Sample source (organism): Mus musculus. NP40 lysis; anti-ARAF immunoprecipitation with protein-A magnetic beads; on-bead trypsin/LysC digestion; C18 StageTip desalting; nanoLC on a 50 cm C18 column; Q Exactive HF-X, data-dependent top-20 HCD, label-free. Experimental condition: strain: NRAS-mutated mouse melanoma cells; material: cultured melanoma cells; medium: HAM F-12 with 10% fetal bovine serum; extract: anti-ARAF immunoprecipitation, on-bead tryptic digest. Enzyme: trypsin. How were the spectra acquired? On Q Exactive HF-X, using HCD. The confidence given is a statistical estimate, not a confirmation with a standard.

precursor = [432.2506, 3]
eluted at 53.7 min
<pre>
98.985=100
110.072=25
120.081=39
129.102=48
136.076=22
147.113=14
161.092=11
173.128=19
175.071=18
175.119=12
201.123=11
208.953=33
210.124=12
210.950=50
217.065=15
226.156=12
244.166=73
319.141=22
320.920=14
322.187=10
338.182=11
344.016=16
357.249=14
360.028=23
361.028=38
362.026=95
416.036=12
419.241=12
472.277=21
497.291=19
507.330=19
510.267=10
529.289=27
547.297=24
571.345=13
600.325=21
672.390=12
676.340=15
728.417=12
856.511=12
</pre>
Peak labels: 110.072 (imm H) | 129.102 (y(1)-H2O) | 147.113 (y(1)) | 161.092 (a(2)) | 226.156 (y(2)-H2O) | 244.166 (y(2)) | 338.182 (internal SLH) | 357.249 (y(3)) | 472.277 (y(4)) | 497.291 (y(9)++) | 510.267 (b(5)) | 571.345 (y(5)) | 672.390 (y(6)) | 856.511 (y(8))
Possible identities:
  TSLHALTVDLPK (99%)
PTMs: none
Precursor mass error: +0.6 ppm
Matched intensity: 30%
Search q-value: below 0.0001
Taxon: Mus musculus
Measured neutral mass: 1293.730 Da
Stretches of unproven order: T1-L3
Another precursor seems to contribute: KAPPLLEGAPFR [z=3] - 175.119 (y(1)) | 322.187 (y(2)) | 419.241 (y(3)) | 507.330 (b(5)) | 547.297 (y(5)) | 676.340 (y(6))